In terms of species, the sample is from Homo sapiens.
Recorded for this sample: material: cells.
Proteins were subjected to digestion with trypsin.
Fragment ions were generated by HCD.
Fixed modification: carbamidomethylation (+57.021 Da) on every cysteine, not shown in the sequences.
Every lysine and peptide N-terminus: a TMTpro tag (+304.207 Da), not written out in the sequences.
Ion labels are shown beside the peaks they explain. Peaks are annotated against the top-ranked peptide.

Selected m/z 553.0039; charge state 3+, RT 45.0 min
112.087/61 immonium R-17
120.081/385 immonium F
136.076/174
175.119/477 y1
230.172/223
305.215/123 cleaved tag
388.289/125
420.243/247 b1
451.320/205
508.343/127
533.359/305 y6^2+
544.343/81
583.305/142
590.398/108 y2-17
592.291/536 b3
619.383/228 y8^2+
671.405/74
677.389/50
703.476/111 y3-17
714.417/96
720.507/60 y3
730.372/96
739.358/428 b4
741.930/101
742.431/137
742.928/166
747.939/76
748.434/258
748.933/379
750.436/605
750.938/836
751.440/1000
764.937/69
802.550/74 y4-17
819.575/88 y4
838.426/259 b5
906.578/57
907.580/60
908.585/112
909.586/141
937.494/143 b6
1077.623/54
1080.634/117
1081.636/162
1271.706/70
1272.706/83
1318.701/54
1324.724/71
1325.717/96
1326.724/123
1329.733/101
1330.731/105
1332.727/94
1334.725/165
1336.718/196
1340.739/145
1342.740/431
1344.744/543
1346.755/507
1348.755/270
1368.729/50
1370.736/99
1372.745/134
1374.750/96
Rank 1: DGDFVVLKR (99%)
Molecular formula: C63[13C]14H127N15[15N]4O20 | Calculated monoisotopic mass: 1655.9856 Da | Matched intensity: 28% | Cleavages seen: 6 of 8 | From protein: tRNA (adenine(58)-N(1))-methyltransferase non-catalytic subunit TRM6 (TRMT6, Q9UJA5) | Protein positions: 22-30 | Observed mass: 1655.990 Da | Residues whose order the peaks leave open: G2-D3, L7-K8